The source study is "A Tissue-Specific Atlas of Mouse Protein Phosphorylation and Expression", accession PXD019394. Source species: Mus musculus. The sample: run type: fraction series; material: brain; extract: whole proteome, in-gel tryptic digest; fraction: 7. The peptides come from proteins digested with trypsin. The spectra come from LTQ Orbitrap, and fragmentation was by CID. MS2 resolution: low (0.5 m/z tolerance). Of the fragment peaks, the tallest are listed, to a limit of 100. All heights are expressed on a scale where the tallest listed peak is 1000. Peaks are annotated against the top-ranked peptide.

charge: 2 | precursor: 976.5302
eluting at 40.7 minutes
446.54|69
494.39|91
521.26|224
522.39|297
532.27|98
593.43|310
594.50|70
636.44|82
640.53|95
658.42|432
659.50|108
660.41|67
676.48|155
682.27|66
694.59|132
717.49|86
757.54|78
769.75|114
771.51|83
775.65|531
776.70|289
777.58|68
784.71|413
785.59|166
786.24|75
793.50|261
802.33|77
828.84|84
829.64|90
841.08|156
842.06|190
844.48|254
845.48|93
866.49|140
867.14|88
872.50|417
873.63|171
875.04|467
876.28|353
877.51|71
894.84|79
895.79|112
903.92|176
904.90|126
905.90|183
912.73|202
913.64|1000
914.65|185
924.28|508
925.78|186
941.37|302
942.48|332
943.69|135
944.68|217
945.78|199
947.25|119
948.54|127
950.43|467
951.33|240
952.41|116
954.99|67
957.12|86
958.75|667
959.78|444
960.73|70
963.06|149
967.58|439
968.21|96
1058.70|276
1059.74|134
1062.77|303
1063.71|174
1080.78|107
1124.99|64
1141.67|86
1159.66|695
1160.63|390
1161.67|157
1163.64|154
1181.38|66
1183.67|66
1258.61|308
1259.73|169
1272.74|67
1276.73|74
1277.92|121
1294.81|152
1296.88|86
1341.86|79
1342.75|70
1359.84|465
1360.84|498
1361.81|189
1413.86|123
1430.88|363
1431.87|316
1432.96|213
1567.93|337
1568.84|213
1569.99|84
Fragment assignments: 521.26 = y5, 658.42 = y6 +H, 771.51 = y7 +L, 872.50 = y8 +T, 1058.70 = y10 +SV, 1159.66 = y11 +T, 1258.61 = y12 +V, 1359.84 = y13 +T, 1430.88 = y14 +A, 1567.93 = y15 +H, 784.71 = y15²⁺, 841.08 = y16²⁺ +I, 941.37 = y18²⁺ +TV, 522.39 = b5, 593.43 = b6 +A, 694.59 = b7 +T, 793.50 = b8 +V, 1080.78 = b11 +TSV, 1294.81 = b13 +TL, 875.04 = b17²⁺, 1141.67 = y11-H2O, 1341.86 = y13-H2O, 676.48 = b7-H2O, 1163.64 = b12-H2O, 1276.73 = b13-H2O, 1413.86 = b14-H2O, 494.39 = a5, 967.58 = prec-H2O²⁺, 594.50 = b6 isotope, 659.50 = y6 isotope, 873.63 = y8 isotope, 1059.74 = y10 isotope, 1160.63 = y11 isotope, 1259.73 = y12 isotope, 1360.84 = y13 isotope, 1568.84 = y15 isotope
Sequences that fit: {"ATVIHATVTSVTLHSTEGK": 0.99}
Mods: none
Chemical formula: C84H142N24O29
Theoretical neutral mass: 1951.0375 Da
Precursor mass error: +4.3 ppm
Matched intensity: 44%
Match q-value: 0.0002
Source protein: Prenylcysteine oxidase 1-like (Pcyox1l, Q8C7K6)
Species: Mus musculus
Residues whose order the peaks leave open: T2-V3, S10-V11, S15-E17, G18-K19